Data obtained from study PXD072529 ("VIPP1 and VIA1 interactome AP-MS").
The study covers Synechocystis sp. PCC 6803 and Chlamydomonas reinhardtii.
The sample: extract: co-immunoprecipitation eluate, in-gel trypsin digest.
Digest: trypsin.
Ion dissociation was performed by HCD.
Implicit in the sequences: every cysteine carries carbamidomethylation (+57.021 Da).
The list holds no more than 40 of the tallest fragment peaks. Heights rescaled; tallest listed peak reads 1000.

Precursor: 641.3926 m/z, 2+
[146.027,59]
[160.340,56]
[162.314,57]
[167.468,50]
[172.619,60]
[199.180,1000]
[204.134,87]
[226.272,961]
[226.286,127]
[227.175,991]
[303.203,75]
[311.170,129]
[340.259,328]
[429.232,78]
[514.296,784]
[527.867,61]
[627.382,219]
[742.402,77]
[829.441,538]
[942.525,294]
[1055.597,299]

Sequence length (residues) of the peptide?
Length: 12 residues.

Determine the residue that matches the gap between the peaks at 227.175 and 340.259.
The distance between the peaks is 113.084, which fits the residue mass of leucine or isoleucine (L/I), 113.084.

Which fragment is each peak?
- y2 +GK, 204.13
- y3 +V, 303.20
- y5 +PN, 514.30
- y6 +I, 627.38
- y7 +D, 742.40
- y8 +S, 829.44
- y9 +I, 942.53
- y10 +L, 1055.60
- b2 +II, 227.18
- b3 +L, 340.26
- a2, 199.18
- int. PNV, 311.17
- int. LISD, 429.23

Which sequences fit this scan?
#1 IILISDIPNVGK | very high, 99%